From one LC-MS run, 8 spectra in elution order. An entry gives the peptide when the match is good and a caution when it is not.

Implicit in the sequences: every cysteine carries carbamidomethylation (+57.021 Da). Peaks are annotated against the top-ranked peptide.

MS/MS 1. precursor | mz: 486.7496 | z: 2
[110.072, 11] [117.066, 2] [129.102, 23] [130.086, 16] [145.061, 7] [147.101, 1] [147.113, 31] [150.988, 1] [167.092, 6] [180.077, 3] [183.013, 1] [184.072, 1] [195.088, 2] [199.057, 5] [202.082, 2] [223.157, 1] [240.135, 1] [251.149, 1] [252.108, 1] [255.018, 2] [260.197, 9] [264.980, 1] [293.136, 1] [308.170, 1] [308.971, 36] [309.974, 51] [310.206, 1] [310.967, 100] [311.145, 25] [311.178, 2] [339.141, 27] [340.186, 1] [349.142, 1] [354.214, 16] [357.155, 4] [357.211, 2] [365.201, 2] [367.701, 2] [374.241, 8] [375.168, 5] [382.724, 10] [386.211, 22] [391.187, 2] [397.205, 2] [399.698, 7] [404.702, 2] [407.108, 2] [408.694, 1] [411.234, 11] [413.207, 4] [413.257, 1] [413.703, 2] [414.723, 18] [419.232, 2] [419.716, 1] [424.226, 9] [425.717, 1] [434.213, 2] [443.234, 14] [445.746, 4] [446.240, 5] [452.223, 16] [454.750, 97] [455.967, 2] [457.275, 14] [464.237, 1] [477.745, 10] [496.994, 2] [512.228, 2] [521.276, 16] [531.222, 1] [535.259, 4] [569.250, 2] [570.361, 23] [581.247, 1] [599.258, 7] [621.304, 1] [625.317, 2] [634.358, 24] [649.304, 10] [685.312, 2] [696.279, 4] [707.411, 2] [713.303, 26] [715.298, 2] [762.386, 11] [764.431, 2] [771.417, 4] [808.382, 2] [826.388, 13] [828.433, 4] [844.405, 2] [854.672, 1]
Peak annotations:
- 147.113: y1 +K
- 260.197: y2 +L
- 374.241: y3 +N
- 521.276: y4 +M(ox)
- 634.358: y5 +L
- 771.417: y6 +H
- 386.211: y6++
- 828.433: y7 +G
- 414.723: y7++
- 443.234: y8++ +G
- 145.061: b2 +SG
- 202.082: b3 +G
- 339.141: b4 +H
- 452.223: b5 +L
- 599.258: b6 +M(ox)
- 713.303: b7 +N
- 357.155: b7++
- 826.388: b8 +L
- 129.102: y1-H2O
- 130.086: y1-NH3
- 357.211: y3-NH3
- 457.275: y4-CH4SO
- 570.361: y5-CH4SO
- 354.214: y6-CH4SO++
- 382.724: y7-CH4SO++
- 411.234: y8-CH4SO++
- 184.072: b3-H2O
- 434.213: b5-H2O
- 535.259: b6-CH4SO
- 581.247: b6-H2O
- 649.304: b7-CH4SO
- 696.279: b7-NH3
- 762.386: b8-CH4SO
- 808.382: b8-H2O
- 117.066: a2
- 311.145: a4
- 685.312: a7
- 454.750: precursor-CH4SO++
- 477.745: precursor-H2O++
- 252.108: int GGH
- 308.170: int GHL
- 375.168: int LM(ox)N
- 512.228: int HLM(ox)N
- 110.072: imm(H)
Assignment: SGGHLM(ox)NLK
Estimated probability: 99%
Molecular formula: C40H69N13O13S
Precursor mass error: -1.2 ppm
Residues whose order the peaks leave open: none

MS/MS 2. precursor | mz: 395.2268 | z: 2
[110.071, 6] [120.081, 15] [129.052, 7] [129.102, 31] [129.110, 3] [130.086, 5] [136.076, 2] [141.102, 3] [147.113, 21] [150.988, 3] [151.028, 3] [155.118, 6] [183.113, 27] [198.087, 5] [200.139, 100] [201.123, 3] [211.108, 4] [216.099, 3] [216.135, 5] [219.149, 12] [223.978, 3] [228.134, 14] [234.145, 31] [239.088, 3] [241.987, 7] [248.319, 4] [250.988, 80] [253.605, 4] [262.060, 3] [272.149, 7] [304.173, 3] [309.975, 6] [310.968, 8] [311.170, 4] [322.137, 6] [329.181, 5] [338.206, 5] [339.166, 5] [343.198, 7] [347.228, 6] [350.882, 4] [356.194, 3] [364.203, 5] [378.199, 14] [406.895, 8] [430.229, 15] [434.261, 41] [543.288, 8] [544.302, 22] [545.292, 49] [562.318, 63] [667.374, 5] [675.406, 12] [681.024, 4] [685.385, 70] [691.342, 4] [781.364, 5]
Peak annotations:
- 147.113: y1 +K
- 234.145: y2 +S
- 347.228: y3 +L
- 434.261: y4 +S
- 562.318: y5 +Q
- 675.406: y6 +L
- 338.206: y6++
- 228.134: b2 +NL
- 356.194: b3 +Q
- 129.102: y1-H2O
- 130.086: y1-NH3
- 216.135: y2-H2O
- 545.292: y5-NH3
- 211.108: b2-NH3
- 339.166: b3-NH3
- 200.139: a2
- 183.113: int SL-H2O
- 198.087: int QS-H2O
- 201.123: int SL
- 216.099: int QS
- 311.170: int LQS-H2O
- 329.181: int LQS
Assignment: NLQSLSK
Estimated probability: 99%
Molecular formula: C33H60N10O12
Precursor mass error: -0.2 ppm
Residues whose order the peaks leave open: none

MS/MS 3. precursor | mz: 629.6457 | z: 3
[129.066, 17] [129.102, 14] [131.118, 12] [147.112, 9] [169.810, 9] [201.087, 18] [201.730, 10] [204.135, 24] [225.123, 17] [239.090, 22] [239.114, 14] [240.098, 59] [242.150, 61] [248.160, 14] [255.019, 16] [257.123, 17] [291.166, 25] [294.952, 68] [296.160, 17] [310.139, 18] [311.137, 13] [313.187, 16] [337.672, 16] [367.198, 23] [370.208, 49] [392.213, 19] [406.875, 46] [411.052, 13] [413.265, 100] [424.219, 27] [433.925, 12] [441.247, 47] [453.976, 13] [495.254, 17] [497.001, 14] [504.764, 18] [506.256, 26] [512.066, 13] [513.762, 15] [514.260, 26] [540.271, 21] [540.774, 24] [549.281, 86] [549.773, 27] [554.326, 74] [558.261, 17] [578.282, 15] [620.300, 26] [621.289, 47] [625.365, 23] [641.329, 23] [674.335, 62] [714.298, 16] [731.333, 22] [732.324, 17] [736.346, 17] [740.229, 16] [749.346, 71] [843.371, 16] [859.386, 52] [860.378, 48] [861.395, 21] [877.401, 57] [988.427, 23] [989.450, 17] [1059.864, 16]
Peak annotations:
- 147.112: y1 +K
- 204.135: y2 +G
- 291.166: y3 +S
- 392.213: y4 +T
- 506.256: y5 +N
- 621.289: y6 +N(deam)
- 749.346: y7 +Q
- 877.401: y8 +Q
- 242.150: b2 +LQ
- 370.208: b3 +Q
- 441.247: b4 +A
- 554.326: b5 +L
- 625.365: b6 +A
- 129.102: y1-H2O
- 731.333: y7-H2O
- 732.324: y7-NH3
- 859.386: y8-H2O
- 860.378: y8-NH3
- 988.427: y9-NH3
- 558.261: y10-H2O++
- 225.123: b2-NH3
- 424.219: b4-NH3
- 201.087: int AE
- 257.123: int QQ
- 313.187: int QAL
Assignment: LQQALAEQQQQN(deam)NTSGK
Estimated probability: 70%
Could also be: LQQALAEQQQQ(deam)NNTSGK, 25%

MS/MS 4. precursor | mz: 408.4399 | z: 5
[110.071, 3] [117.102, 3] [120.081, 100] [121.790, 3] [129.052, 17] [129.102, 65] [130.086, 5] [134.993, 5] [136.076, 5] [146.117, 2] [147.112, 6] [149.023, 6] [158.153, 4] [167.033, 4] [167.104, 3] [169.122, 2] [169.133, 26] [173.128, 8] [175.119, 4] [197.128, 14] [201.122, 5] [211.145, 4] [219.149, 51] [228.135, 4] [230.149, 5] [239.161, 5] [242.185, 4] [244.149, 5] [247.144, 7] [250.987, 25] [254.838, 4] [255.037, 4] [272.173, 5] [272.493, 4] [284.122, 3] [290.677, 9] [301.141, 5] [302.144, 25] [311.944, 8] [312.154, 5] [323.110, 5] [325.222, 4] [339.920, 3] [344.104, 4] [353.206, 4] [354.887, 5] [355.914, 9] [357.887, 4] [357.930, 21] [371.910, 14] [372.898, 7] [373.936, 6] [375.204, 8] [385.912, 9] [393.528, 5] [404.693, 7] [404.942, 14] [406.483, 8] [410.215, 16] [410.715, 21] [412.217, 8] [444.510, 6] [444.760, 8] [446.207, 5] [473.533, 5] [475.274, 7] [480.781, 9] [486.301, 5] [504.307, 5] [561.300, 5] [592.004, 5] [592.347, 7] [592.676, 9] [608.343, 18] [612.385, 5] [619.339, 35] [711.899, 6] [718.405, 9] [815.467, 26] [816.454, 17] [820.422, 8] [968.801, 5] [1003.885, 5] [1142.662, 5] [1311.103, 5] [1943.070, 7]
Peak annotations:
- 147.112: y1 +K
- 504.307: y4 +QTK
- 619.339: y5 +D
- 718.405: y6 +V
- 815.467: y7 +P
- 272.493: y7+++
- 711.899: y13++
- 247.144: b2 +FV
- 375.204: b3 +Q
- 129.102: y1-H2O
- 130.086: y1-NH3
- 486.301: y4-H2O
- 244.149: y4-NH3++
- 219.149: a2
- 284.122: int PGE
- 312.154: int PVD
- 325.222: int KPV
- 412.217: int KPGE
- 608.343: int PGEKPV
- 120.081: imm(F)
Assignment: FVQLKPGEKPVPVDQTKK
Estimated probability: 90%
Molecular formula: C94H156N24O26
Precursor mass error: +0.4 ppm
Residues whose order the peaks leave open: F1-V2, L4-K5, P6-V11, Q15-K17

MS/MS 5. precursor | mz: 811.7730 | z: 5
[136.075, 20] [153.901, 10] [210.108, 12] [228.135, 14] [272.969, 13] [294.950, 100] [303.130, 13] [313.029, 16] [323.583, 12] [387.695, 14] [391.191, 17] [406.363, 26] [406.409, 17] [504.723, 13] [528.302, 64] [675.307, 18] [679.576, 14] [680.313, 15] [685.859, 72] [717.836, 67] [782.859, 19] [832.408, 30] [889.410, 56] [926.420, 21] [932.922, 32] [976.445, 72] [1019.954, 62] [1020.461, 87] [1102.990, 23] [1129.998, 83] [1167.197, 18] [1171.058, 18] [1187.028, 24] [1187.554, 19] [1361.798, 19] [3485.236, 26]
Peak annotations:
- 832.408: y7
- 717.836: y12++
- 889.410: y15++ +SQQ
- 932.922: y16++ +S
- 976.445: y17++ +S
- 1019.954: y18++ +S
- 680.313: y18+++
- 1129.998: y20++ +GY
- 228.135: b2 +LN
- 391.191: b3 +Y
- 675.307: b6-H2O
- 303.130: int QSS
- 136.075: imm(Y)
- 1020.461: y18++ 13C
Assignment: LNYQSSVQGSSQSQSTLGYSSSSQQSSQYHPSHQAHR selected as M+1
Estimated probability: 90%
Molecular formula: C167H253N55O64
Residues whose order the peaks leave open: L1-N2, Q4-L17, G18-Y19, S23-Q25, S26-H30, P31-R37

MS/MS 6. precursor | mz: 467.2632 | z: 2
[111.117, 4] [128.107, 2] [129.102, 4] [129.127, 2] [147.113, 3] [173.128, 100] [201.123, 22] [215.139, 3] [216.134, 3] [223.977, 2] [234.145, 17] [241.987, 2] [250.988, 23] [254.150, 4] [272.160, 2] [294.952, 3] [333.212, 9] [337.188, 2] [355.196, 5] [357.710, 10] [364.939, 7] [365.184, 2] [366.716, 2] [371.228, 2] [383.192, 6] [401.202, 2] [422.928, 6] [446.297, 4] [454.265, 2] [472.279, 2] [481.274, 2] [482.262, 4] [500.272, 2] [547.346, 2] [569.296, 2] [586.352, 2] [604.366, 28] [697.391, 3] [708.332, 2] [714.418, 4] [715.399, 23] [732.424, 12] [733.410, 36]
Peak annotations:
- 147.113: y1 +K
- 234.145: y2 +S
- 333.212: y3 +V
- 446.297: y4 +L
- 547.346: y5 +T
- 604.366: y6 +G
- 732.424: y7 +Q
- 366.716: y7++
- 201.123: b2 +SL
- 129.102: y1-H2O
- 216.134: y2-H2O
- 215.139: y4-NH3++
- 586.352: y6-H2O
- 714.418: y7-H2O
- 715.399: y7-NH3
- 357.710: y7-H2O++
- 173.128: a2
- 254.150: int GTL-H2O
- 272.160: int GTL
- 371.228: int GTLV
Assignment: SLQGTLVSK selected as M+1
Estimated probability: 50%
Could also be: SLQ(deam)GTLVSK, 40%

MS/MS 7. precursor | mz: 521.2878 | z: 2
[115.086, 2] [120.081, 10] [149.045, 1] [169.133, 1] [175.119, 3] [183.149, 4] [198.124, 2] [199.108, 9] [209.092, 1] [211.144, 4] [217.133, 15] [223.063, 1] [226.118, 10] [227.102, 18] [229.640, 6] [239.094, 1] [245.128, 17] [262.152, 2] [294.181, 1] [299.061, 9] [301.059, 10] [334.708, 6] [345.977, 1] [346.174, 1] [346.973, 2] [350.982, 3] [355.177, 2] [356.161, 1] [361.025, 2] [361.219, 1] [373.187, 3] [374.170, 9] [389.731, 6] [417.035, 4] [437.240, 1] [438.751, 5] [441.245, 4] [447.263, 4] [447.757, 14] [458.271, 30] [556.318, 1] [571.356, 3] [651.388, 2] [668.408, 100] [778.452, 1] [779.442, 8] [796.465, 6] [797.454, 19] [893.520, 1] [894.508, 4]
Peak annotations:
- 175.119: y1 +R
- 262.152: y2 +S
- 361.219: y3 +V
- 458.271: y4 +P
- 229.640: y4++
- 571.356: y5 +I
- 668.408: y6 +P
- 334.708: y6++
- 797.454: y7 +Q(deam)
- 894.508: y8 +P
- 447.757: y8++
- 245.128: b2 +FP
- 374.170: b3 +Q(deam)
- 441.245: y4-NH3
- 651.388: y6-NH3
- 779.442: y7-H2O
- 438.751: y8-H2O++
- 356.161: b3-H2O
- 217.133: a2
- 346.174: a3
- 183.149: int PI-CO
- 199.108: int PQ(deam)-CO
- 211.144: int PI
- 227.102: int PQ(deam)
- 437.240: int PQ(deam)PI
- 120.081: imm(F)
Assignment: FPQ(deam)PIPVSR
Estimated probability: 99%
Molecular formula: C49H76N12O13
Precursor mass error: -4.3 ppm
Residues whose order the peaks leave open: none

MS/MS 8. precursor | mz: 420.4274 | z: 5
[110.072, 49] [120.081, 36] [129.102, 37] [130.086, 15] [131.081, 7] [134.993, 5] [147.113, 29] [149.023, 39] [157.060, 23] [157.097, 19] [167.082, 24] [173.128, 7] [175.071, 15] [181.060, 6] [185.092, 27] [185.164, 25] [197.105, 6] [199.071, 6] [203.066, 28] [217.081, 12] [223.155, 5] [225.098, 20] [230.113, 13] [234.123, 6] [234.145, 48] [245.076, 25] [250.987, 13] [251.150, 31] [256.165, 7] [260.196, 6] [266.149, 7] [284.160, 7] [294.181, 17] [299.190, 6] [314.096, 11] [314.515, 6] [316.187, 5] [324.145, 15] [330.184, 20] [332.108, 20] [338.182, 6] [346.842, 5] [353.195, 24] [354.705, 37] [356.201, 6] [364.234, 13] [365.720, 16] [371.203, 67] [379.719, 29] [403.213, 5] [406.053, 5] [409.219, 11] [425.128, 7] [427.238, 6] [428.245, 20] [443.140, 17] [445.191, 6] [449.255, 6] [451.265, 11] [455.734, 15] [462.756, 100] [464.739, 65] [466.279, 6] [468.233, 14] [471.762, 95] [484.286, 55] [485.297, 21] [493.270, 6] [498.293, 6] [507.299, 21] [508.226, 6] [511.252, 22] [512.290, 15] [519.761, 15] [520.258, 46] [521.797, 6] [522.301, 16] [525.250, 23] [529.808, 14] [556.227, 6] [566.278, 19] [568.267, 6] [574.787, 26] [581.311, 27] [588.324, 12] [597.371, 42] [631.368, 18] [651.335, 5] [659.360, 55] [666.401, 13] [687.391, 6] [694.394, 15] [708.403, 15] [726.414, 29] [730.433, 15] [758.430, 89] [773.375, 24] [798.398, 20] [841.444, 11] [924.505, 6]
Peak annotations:
- 147.113: y1 +K
- 234.145: y2 +S
- 371.203: y3 +H
- 484.286: y4 +L
- 597.371: y5 +L
- 299.190: y5++
- 726.414: y6 +E
- 841.444: y7 +D
- 464.739: y8++ +S
- 409.219: b4
- 522.301: b5 +L
- 659.360: b6 +H
- 330.184: b6++
- 758.430: b7 +V
- 379.719: b7++
- 428.245: b8++ +P
- 471.762: b9++ +S
- 129.102: y1-H2O
- 130.086: y1-NH3
- 353.195: y3-H2O
- 466.279: y4-H2O
- 708.403: y6-H2O
- 354.705: y6-H2O++
- 455.734: y8-H2O++
- 519.761: y9-H2O++
- 520.258: y9-NH3++
- 924.505: b9-H2O
- 462.756: b9-H2O++
- 512.290: b10-H2O++
- 131.081: a2
- 631.368: a6
- 730.433: a7
- 157.097: int PS-CO
- 167.082: int PS-H2O
- 175.071: int SD-CO
- 185.092: int PS
- 197.105: int HS-CO
- 203.066: int SD
- 217.081: int DE-CO
- 223.155: int LH-CO
- 225.098: int HS
- 245.076: int DE
- 251.150: int LH
- 266.149: int VPS-H2O
- 284.160: int VPS
- 314.096: int SDE-H2O
- 332.108: int SDE
- 338.182: int SLH
- 364.234: int LHL
- 445.191: int SDEL
- 451.265: int SLHL
- 110.072: imm(H)
Assignment: ASLHLHVPSVQSDELLHSK selected as M+1
Estimated probability: 90%
Molecular formula: C92H149N27O29
Residues whose order the peaks leave open: A1-H4, V10-Q11

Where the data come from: Origin (species): Homo sapiens. Digestion protease: trypsin. Fragmentation = HCD.